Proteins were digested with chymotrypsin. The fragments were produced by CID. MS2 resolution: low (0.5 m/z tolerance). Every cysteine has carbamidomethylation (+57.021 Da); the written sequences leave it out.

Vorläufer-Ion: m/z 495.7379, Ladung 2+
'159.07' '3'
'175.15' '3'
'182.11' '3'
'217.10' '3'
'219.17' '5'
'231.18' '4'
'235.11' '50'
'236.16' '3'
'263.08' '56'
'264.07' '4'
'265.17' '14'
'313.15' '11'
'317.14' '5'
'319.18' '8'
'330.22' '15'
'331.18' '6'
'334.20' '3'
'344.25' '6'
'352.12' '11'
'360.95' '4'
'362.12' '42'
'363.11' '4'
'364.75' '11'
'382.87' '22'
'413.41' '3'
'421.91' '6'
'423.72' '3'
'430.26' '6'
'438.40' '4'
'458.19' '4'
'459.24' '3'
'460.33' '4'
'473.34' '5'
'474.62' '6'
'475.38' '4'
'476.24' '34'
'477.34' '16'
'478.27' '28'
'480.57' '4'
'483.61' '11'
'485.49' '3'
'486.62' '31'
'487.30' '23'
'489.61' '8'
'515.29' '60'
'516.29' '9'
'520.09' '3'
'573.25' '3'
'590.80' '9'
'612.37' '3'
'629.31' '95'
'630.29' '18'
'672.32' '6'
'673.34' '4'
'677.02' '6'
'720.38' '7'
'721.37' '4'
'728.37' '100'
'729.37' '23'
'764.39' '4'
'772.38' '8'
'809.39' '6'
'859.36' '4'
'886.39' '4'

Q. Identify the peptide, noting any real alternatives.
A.
1) DFVNPVHY: high

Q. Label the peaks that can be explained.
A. 182.11 y1, 235.11 a2, 263.08 b2, 319.18 y2, 334.20 a3, 344.25 b3-H2O, 362.12 b3, 363.11 b3 M+1, 364.75 y6 2+, 458.19 b4-H2O, 476.24 b4, 486.62 precursor-H2O 2+, 515.29 y4, 516.29 y4 M+1, 573.25 b5, 612.37 y5-NH3, 629.31 y5, 630.29 y5 M+1, 672.32 b6, 728.37 y6, 729.37 y6 M+1, 809.39 b7

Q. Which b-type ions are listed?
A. b2, b3, b4, b5, b6 and b7.

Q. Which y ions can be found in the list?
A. y1, y2, y4, y5 and y6.

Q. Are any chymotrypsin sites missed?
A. No cut occurred after F2, so the count is 1.

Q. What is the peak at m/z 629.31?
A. Identity of m/z 629.31: y5 - the last 5 residues (NPVHY), charge 1+.